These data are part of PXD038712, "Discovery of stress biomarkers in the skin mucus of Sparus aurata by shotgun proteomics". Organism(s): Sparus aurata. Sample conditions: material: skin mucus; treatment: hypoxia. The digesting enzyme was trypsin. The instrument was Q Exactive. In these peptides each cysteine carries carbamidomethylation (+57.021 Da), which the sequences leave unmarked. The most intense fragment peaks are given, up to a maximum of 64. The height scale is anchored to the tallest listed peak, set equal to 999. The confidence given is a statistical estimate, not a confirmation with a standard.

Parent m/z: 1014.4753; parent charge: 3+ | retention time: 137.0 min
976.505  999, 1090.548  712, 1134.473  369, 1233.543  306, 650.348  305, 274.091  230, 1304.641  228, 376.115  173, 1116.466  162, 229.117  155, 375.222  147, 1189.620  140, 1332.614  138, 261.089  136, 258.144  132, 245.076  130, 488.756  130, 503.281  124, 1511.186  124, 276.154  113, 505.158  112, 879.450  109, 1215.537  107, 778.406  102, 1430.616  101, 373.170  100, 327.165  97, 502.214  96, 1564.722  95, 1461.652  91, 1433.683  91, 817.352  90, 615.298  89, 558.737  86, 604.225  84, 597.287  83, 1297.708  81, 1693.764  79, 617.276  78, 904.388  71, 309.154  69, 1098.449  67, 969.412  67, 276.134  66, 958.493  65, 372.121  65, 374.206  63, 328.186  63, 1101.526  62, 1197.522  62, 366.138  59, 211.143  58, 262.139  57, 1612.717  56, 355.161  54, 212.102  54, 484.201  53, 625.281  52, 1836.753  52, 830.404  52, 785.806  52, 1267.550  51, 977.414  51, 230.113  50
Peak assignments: y8 976.505; y9 1090.548; b11 1134.473; b12 1233.543; y5 650.348; y11 1304.641; b11-H2O 1116.466; internal EV 229.117; y3 375.222; y10 1189.620; b13 1332.614; b3 258.144; internal DE 245.076; y8++ 488.756; y4 503.281; y2 276.154; y7 879.450; b12-H2O 1215.537; y6 778.406; b4 373.170; internal PTQ 327.165; b5 502.214; b14 1461.652; y12 1433.683; b8 817.352; b6 615.298; b6-H2O 597.287; b9 904.388; internal PTQ-H2O 309.154; internal QF 276.134; y8-H2O 958.493; internal EVV 328.186; b4-H2O 355.161; internal NP 212.102; b5-H2O 484.201; internal TQ 230.113
Leading candidate: TGVDELSDSTEVVEM[Oxidation]EDVNPTQFQVEK - fairly confident
Modified residues: oxidation on M15 | Chemical formula: C127H201N31O53S | Cleavages seen: 21 of 26 | From protein: dipeptidyl-peptidase IV (DPP9, A0A671VDL2) | Protein's organism: Sparus aurata | Neutral mass: 3040.404 Da | Order not shown by the fragments: T1-V3, S7-D8, T10-E11, E26-K27